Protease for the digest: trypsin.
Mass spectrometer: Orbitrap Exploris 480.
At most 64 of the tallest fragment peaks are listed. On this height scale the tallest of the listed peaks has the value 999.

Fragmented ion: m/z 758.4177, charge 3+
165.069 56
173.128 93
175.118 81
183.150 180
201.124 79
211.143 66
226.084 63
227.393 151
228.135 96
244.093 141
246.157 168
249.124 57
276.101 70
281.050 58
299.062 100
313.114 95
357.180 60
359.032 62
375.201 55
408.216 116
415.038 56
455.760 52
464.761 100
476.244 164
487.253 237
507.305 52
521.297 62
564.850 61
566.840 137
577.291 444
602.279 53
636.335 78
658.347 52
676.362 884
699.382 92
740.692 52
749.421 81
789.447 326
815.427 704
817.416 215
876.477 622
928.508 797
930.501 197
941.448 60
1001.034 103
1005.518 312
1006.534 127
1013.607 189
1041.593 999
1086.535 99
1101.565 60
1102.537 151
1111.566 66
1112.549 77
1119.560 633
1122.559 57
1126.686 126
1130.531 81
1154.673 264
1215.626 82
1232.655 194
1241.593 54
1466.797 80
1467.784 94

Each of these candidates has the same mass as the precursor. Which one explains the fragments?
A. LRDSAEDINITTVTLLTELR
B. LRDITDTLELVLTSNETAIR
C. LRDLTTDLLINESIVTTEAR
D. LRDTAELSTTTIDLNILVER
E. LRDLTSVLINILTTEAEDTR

The answer is LRDLTTDLLINESIVTTEAR, option C. A count of matched b and y ions gives 1 for A, 5 for B, 19 for C, 1 for D and 1 for E.

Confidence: 0.99
Assignments: 175.118 (y1), 246.157 (y2), 375.201 (y3), 476.244 (y4), 577.291 (y5), 676.362 (y6), 789.447 (y7), 876.477 (y8), 1005.518 (y9), 1119.560 (y10), 1232.655 (y11), 815.427 (b7), 408.216 (b7^2+), 928.508 (b8), 464.761 (b8^2+), 1041.593 (b9), 521.297 (b9^2+), 1154.673 (b10), 699.382 (b12^2+), 658.347 (y6-H2O), 1101.565 (y10-H2O), 1102.537 (y10-NH3), 1215.626 (y11-NH3), 455.760 (b8-H2O^2+), 1466.797 (b13-H2O), 1467.784 (b13-NH3), 1126.686 (a10), 173.128 (int. SI-CO), 201.124 (int. SI), 226.084 (int. NE-H2O), 228.135 (int. IN), 244.093 (int. NE)